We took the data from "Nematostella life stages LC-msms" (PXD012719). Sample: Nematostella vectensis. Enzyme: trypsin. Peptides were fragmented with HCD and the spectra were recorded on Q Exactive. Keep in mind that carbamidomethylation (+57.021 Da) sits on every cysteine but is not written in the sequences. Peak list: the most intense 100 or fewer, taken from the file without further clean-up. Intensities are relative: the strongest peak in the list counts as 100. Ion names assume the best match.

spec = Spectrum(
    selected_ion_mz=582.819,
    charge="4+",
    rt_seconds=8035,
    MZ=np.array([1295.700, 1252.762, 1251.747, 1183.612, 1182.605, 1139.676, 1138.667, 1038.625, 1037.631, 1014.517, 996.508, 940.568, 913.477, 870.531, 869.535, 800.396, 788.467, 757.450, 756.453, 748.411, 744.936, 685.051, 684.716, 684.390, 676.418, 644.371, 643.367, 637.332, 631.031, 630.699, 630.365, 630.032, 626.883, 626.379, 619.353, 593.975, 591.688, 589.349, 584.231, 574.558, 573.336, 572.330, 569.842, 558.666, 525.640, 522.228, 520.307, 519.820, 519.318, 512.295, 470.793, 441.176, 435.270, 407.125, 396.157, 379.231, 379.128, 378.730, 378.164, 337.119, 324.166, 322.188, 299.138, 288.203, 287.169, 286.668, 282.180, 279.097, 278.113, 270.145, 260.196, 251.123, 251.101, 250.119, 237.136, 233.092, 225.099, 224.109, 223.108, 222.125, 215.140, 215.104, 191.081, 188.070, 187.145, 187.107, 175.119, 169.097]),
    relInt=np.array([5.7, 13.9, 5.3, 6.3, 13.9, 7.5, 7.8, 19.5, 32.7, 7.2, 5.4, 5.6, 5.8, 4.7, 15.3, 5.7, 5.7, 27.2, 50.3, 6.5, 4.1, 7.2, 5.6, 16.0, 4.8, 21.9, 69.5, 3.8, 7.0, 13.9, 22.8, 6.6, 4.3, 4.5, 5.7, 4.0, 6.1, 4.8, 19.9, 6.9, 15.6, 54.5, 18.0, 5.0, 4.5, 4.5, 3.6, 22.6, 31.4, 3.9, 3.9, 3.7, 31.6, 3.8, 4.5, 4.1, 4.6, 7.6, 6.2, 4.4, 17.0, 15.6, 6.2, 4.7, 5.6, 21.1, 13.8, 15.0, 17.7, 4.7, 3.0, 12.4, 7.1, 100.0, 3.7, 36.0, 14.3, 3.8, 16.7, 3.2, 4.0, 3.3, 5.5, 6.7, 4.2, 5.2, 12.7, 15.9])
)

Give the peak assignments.
ion	m/z
y_1 +R	175.119
y_2 +I	288.203
y_3 +F	435.270
y_4 +H	572.330
y_4 2+	286.668
y_5 +A	643.367
y_5 2+	322.188
y_6 +I	756.453
y_6 2+	378.730
y_7 +I	869.535
y_8 +A	940.568
y_8 2+	470.793
y_9 +P	1037.631
y_9 2+	519.318
y_10 +T	1138.667
y_10 2+	569.842
y_11 +I	1251.747
y_11 2+	626.379
y_14 3+ +SHV	525.640
y_15 3+ +V	558.666
y_16 3+ +V	591.688
y_17 3+ +D	630.032
y_18 3+ +Y	684.390
b_2 +NY	278.113
b_3 +Y	441.176
a_2	250.119
internal PA	169.097
internal VS	187.107
internal IT-CO	187.145
internal DV	215.104
internal IT	215.140
internal SH	225.099
internal HV	237.136
internal YD-CO	251.101
internal TPA	270.145
internal YD	279.097
internal PAI	282.180
internal VSH	324.166
internal YDV	378.164
a_2 isotope	251.123
y_4 2+ isotope	287.169
y_6 2+ isotope	379.231
y_9 2+ isotope	519.820
y_4 isotope	573.336
y_11 2+ isotope	626.883
y_5 isotope	644.371
y_6 isotope	757.450
y_7 isotope	870.531
y_9 isotope	1038.625
y_10 isotope	1139.676

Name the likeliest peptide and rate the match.
NYYDVVSHVITPAIIAHFIR
P(correct): 0.99

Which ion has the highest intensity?
Identity of m/z 250.119: a_2 - the first 2 residues (NY), charge 1+, minus CO.

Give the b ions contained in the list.
b2 and b3.

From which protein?
Uncharacterized protein (NEMVEDRAFT_v1g247592, A7SV43), residues 441 to 460 (not unique: other genes encoding it, 1).

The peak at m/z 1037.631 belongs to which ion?
The peak at m/z 1037.631 belongs to y_9, i.e. the last 9 residues (PAIIAHFIR), charge 1+.